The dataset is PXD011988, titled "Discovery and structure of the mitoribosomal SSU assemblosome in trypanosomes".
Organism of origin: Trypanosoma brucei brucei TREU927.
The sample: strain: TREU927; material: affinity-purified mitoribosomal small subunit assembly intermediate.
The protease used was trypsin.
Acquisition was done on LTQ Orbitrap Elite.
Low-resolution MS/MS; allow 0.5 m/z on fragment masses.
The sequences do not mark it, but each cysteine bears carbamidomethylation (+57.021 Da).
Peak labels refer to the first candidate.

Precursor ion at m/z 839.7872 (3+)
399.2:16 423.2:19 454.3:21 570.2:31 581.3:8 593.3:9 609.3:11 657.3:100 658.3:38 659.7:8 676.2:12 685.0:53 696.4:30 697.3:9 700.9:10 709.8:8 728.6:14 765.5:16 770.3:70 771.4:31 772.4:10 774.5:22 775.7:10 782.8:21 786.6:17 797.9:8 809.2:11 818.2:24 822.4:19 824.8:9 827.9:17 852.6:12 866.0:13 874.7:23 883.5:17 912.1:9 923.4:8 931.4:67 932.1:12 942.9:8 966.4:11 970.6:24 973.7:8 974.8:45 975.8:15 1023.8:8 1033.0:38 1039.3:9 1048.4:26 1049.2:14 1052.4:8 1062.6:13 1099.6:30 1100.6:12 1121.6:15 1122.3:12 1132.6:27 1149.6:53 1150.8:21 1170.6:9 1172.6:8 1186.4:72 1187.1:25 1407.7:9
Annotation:
mz,ion
423.2,y3
454.3,b4
570.2,y4
657.3,y5
658.3,y5 isotope
685.0,y12++
700.9,b14-H2O++
709.8,b14++
728.6,y13++
765.5,b7 or b15-H2O++
770.3,y6
771.4,y6 isotope
774.5,b15++
818.2,b16++
852.6,b8
874.7,b17++
883.5,y7
931.4,b18++
970.6,y8
974.8,b19++
1033.0,y19++
1039.3,b20-H2O++
1048.4,b20++
1062.6,b10
1099.6,y9
1100.6,y9 isotope
1121.6,b21++
1149.6,b11
1150.8,b11 isotope
1170.6,y10
1186.4,b22++
Best match: KLLVPDVSPLSPTAESLLSM(+15.99)FEK
Probability: 0.99
Modified residues: oxidation on M20; Formula: C114H189N25O36S; Precursor error: -2.0 ppm; Matched intensity: 69%; Bonds covered: 14 of 22; From protein: Uncharacterized protein (Tb11.47.0024, Q387C7); Position in protein: 147-169; Order not shown by the fragments: K1-V4, P5-S8, P9-L10, P12-T13